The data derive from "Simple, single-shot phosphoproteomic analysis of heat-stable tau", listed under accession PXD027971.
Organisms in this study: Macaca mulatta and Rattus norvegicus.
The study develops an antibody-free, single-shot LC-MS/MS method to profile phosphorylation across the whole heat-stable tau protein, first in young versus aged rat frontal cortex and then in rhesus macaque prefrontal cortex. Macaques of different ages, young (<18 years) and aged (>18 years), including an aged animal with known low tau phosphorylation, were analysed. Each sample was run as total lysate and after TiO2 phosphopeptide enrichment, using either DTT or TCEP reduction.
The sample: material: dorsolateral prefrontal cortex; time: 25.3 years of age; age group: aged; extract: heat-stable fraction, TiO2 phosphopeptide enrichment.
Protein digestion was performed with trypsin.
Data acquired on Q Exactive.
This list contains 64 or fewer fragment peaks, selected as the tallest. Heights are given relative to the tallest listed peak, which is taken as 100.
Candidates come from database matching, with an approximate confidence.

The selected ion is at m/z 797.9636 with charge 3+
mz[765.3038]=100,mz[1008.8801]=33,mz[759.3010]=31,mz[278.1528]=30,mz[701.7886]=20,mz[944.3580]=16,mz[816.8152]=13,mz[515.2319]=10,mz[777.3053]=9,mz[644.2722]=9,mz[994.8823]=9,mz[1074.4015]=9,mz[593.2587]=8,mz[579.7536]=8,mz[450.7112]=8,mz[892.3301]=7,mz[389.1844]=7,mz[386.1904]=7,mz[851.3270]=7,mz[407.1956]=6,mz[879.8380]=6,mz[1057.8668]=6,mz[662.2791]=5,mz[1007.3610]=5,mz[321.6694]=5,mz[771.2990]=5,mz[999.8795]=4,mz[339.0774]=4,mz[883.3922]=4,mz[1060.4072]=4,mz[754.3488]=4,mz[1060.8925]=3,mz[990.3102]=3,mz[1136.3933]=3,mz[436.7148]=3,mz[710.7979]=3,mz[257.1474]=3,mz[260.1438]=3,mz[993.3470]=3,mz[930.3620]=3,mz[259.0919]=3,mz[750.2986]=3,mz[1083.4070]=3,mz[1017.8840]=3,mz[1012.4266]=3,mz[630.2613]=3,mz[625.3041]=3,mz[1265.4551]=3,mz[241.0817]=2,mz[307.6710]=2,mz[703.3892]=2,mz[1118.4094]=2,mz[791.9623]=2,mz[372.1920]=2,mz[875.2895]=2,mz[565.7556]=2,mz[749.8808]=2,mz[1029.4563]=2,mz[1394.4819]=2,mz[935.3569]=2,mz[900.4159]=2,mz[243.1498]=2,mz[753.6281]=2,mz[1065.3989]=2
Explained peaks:
mz,ion
278.15,y2
407.20,y3
593.26,y5
875.29,y7
990.31,y8
257.15,b4^2+
321.67,b5^2+
386.19,b6^2+
900.42,b7
450.71,b7^2+
1029.46,b8
515.23,b8^2+
579.75,b9^2+
644.27,b10^2+
701.79,b11^2+
759.30,b12^2+
816.82,b13^2+
993.35,b16^2+
1057.87,b17^2+
260.14,y2-18
389.18,y3-18
662.28,y6-98
777.31,y7-98
892.33,y8-98
1007.36,y9-98
1136.39,y10-98
1265.46,y11-98
1394.48,y12-98
625.30,b5-17
754.35,b6-17
883.39,b7-17
1012.43,b8-17
750.30,b12-18^2+
851.33,b14-98^2+
879.84,b15-98^2+
944.36,b16-98^2+
1008.88,b17-98^2+
1074.40,b18-98^2+
765.30,precursor-98^3+
791.96,precursor-18^3+
241.08,internal EE-18
259.09,internal EE
Putative peptide: RRAEEEEEEEDDDS[+79.9663]GEEMK (0.99)
Modifications: phosphorylation on S14; Monoisotopic mass: 2390.8693 Da; Mass error: -0.2 ppm; Share of listed intensity explained: 86%; Bonds covered: 13 of 18; Neutral mass: 2390.869 Da; Order not fixed by the main ion series: R1-E4, G15-E16, M18-K19